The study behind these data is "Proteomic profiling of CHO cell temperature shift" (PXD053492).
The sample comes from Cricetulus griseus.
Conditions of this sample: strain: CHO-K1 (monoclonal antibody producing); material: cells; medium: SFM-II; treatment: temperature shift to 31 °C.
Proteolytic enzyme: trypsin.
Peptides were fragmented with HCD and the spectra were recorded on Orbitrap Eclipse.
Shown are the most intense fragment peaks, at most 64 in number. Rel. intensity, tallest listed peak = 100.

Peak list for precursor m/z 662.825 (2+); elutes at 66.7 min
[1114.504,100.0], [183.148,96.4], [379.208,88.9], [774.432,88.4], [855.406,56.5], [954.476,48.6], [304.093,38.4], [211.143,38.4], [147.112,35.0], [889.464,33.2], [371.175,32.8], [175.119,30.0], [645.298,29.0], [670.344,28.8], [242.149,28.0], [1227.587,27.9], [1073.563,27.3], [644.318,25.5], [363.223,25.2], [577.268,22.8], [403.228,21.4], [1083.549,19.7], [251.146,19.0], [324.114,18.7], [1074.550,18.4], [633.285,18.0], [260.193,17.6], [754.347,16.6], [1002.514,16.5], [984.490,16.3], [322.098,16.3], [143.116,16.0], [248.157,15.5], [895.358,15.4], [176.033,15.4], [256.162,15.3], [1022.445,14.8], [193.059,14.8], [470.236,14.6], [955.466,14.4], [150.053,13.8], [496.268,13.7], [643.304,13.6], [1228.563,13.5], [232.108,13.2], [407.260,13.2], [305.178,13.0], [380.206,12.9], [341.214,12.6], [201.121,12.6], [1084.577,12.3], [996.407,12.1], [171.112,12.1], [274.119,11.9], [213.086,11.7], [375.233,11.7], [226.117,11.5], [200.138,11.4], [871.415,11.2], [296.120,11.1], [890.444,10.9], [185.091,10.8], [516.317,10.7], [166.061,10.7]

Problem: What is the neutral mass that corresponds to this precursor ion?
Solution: 1323.635 Da, the result of (m/z minus 1.00728) times 2.

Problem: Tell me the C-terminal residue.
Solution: Residue: lysine (K).

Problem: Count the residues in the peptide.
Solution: Peptide length = 11 residues.

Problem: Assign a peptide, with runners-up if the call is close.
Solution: PLC(+57.02)VTEETFTK
P(correct): 99%

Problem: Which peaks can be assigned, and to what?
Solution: 147.112 y1; 183.148 a2; 211.143 b2; 248.157 y2; 371.175 b3; 470.236 b4; 496.268 y4; 855.406 y7; 954.476 y8; 1114.504 y9; 1227.587 y10

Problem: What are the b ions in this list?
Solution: b2, b3 and b4.

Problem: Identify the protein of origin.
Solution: Heterogeneous nuclear ribonucleoprotein L-like isoform X3 (Hnrnpll, A0A9J7GE43), residues 519 to 529; the same sequence is also encoded elsewhere (other genes: 2).

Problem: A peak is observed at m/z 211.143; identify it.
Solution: That's b2 at m/z 211.143, in other words the first 2 residues (PL), charge 1+.

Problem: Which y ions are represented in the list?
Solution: y1, y2, y4, y7, y8, y9 and y10.